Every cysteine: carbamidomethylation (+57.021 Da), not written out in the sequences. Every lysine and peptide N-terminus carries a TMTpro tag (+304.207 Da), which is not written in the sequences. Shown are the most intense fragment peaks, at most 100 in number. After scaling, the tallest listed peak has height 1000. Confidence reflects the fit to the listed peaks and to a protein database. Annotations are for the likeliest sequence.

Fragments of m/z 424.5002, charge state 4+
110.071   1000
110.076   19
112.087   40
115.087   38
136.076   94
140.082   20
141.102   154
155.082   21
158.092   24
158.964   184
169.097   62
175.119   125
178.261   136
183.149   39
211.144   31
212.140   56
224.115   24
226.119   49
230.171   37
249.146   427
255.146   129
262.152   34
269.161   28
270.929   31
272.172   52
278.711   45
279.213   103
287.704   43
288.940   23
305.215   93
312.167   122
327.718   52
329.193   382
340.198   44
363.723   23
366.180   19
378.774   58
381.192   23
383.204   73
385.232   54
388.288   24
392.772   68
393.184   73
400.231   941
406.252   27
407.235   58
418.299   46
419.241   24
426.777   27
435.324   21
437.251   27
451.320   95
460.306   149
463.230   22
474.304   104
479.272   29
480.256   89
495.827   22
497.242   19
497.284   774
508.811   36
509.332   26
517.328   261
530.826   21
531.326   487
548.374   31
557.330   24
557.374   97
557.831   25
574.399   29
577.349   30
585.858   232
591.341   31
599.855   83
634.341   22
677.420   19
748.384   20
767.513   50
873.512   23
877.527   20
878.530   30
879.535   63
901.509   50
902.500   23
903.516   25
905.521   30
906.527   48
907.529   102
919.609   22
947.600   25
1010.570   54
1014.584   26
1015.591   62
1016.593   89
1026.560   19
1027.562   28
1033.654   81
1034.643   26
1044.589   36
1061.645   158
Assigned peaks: y1 (175.119), y2 (272.172), y3 (329.193), y4 (400.231), y5 (497.284), y5^2+ (249.146), y6 (634.341), y7 (748.384), b1 (418.299), b2 (574.399), b2^2+ (287.704), b4^2+ (392.772), b5 (947.600), b5^2+ (474.304), b6 (1061.645), b6^2+ (531.326), b7^2+ (599.855), y1-NH3 (158.092), y2-NH3 (255.146), y3-NH3 (312.167), y4-NH3 (383.204), y5-NH3 (480.256), y7-NH3^2+ (366.180), b2-NH3 (557.374), b3-NH3^2+ (327.718), b4-NH3 (767.513), b7-NH3^2+ (591.341), a5 (919.609), a6 (1033.654), int PA-CO (141.102), int GP (155.082), int PA (169.097), int PL-CO (183.149), int PL (211.144), int PAG (226.119), imm H (110.071), imm R-NH3 (112.087), imm Y (136.076), whole tag (305.215)
Proposed sequence: LRPLYNHPAGPR
ID confidence: 99%
Modified residues: only the fixed ones | Monoisotopic mass: 1693.9701 Da | Error: +0.9 ppm | Backbone bonds with an ion: 10 of 11 | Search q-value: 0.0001 | Source protein: Mitochondrial pyruvate carrier 2 (Mpc2, Q9D023) | Organism: Mus musculus

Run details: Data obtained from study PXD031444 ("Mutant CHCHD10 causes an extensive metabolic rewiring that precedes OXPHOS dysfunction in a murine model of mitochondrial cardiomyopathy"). Material from Mus musculus was analysed. Sample conditions: material: heart. Digest: trypsin. Note that the data were acquired on Orbitrap Fusion Lumos with HCD fragmentation.